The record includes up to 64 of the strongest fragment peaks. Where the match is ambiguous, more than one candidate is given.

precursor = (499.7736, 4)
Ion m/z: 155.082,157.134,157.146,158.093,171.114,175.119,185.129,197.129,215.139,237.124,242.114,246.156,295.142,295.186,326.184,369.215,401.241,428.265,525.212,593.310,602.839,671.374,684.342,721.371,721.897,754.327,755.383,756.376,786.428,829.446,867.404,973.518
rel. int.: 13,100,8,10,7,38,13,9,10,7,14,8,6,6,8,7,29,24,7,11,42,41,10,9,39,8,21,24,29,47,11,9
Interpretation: AIGPSQTHTIRIQYSPAR, almost certain
PTMs: none
Molecular formula: C87H142N28O26
Mass error: +0.1 ppm
Matched intensity: 68%
Bonds covered: 9 of 17
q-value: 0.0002
From protein: Proteoglycan 4 (PRG4, Q92954)
Location: 1307-1324
Neutral mass: 1995.065 Da
Peak assignments: 155.082 -> internal-GP, 157.134 -> a2+, 158.093 -> y1-NH3+, 171.114 -> internal-IG, 175.119 -> y1+, 185.129 -> b2+, 197.129 -> internal-TI-H2O, 215.139 -> internal-TI, 242.114 -> internal-GPS, 246.156 -> y2+, 326.184 -> y3-NH3+, 593.310 -> y5+, 602.839 -> y10++, 671.374 -> y11++, 721.371 -> y6+, 721.897 -> y12++, 829.446 -> y14++, 973.518 -> y8-NH3+

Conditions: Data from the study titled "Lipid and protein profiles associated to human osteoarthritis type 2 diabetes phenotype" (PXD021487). This sample is of Homo sapiens origin. Human articular cartilage from osteoarthritis patients with or without type 2 diabetes was profiled to find protein (and lipid) differences linked to the metabolic osteoarthritis/diabetes phenotype. The proteomic part uses label-free shotgun LC-MS/MS of cartilage digests. Sample conditions: material: cartilage; clinical group: osteoarthritis. Enzyme: trypsin. MS instrument: Q Exactive | fragmentation: HCD.